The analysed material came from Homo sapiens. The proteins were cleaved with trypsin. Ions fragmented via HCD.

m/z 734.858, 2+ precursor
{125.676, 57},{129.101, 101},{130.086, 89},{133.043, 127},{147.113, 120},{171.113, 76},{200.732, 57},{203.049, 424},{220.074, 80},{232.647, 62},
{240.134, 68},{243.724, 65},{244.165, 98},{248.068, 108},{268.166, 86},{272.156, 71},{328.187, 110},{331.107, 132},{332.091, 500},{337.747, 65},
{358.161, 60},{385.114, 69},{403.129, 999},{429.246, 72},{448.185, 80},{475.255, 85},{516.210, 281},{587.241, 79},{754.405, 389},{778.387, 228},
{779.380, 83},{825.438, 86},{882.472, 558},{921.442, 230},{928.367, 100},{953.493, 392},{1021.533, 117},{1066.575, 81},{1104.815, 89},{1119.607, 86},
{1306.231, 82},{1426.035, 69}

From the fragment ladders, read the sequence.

Precursor m/z 734.858, charge 2+, neutral mass 1467.701 Da.

y ions read from the C-terminal end; the starting point is water plus a proton (19.018):
y1 147.113: +128.095 = K
y2 244.165: +97.052 = P
y4 429.246: +185.081 = a gap, perhaps A + N, or G + Q
y ion 754.405: +325.159 = a stretch of undetermined residues
y ion 825.438: +71.033 = A
y ion 882.472: +57.034 = G
y ion 953.493: +71.021 = A
y ion 1066.575: +113.082 = L/I
Step from the final y ion to the whole peptide (MH+): 402.13 = a stretch of undetermined residues

The b ladder begins at 1.007 (a proton) and is read from the N-terminus:
b ion 203.049: +202.042 = a gap, perhaps D + S
b ion 332.091: +129.042 = E
b ion 403.129: +71.038 = A
b ion 516.210: +113.081 = L/I
b ion 587.241: +71.031 = A

Result: (202.042 Da)EALAGA(325.159 Da)(185.081 Da)PK, incomplete where a mass is shown. Mass does not tell L from I, so L stands for either.

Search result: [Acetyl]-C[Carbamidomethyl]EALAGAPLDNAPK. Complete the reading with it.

Gap 202.042 -> [Acetyl]-C[Carbamidomethyl] (202.041)
Gap 325.159 -> PLD (325.164)
Gap 185.081 -> NA (185.080)
Peptide mass: 1467.703 Da (calculated).

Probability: 99%
Peak labels: y1-H2O = 129.101 | y1-NH3 = 130.086 | C(cam) immonium = 133.043 | y1 = 147.113 | b1 = 203.049 | y2 = 244.165 | b2 = 332.091 | b3-H2O = 385.114 | b3 = 403.129 | y4 = 429.246 | b4 = 516.210 | b5 = 587.241 | y7 = 754.405 | y8 = 825.438 | y9 = 882.472 | y10 = 953.493 | y11 = 1066.575 | y12-H2O = 1119.607